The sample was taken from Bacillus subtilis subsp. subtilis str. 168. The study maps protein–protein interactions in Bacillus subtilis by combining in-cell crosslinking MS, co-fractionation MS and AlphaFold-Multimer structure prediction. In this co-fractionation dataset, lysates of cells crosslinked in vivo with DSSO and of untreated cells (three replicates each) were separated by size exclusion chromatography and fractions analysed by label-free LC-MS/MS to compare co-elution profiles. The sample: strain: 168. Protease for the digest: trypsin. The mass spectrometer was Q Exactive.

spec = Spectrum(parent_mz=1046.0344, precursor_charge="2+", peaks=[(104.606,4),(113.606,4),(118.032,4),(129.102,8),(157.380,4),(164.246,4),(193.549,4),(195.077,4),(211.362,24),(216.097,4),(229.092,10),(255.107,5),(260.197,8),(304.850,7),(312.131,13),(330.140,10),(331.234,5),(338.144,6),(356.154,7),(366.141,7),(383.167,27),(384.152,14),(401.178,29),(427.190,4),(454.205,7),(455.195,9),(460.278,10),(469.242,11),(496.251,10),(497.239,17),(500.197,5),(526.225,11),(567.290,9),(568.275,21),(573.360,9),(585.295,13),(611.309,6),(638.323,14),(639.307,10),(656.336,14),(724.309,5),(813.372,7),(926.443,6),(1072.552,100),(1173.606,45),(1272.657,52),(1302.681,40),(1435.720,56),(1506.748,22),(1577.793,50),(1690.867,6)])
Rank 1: GGNTAIAAYVTPESADIEALK, probability 99%
PTMs: none; Elemental formula: C91H147N23O33; Error: +0.5 ppm; Matched intensity: 76%; Bonds covered: 13 of 20; Protein match: Surfactin synthase subunit 1 (srfAA, P27206); Protein's organism: Bacillus subtilis; Residues the ladder does not order: G1-N3, P12-D16, L20-K21
Ion assignments: [(1072.55, "y10"), (1435.72, "y13"), (1272.66, "y12"), (1577.79, "y15"), (1173.61, "y11"), (401.18, "b5"), (383.17, "b5-H2O"), (1506.75, "y14"), (568.28, "b7-NH3"), (497.24, "b6-NH3"), (638.32, "b8-H2O"), (656.34, "b8"), (384.15, "b5-NH3"), (585.30, "b7"), (312.13, "b4-H2O"), (496.25, "b6-H2O"), (229.09, "b3"), (330.14, "b4"), (639.31, "b8-NH3"), (460.28, "y4"), (573.36, "y5"), (567.29, "b7-H2O"), (260.20, "y2"), (129.10, "y1-H2O"), (1690.87, "y16"), (500.20, "internal-PESAD"), (331.23, "y3"), (216.10, "internal-NT")]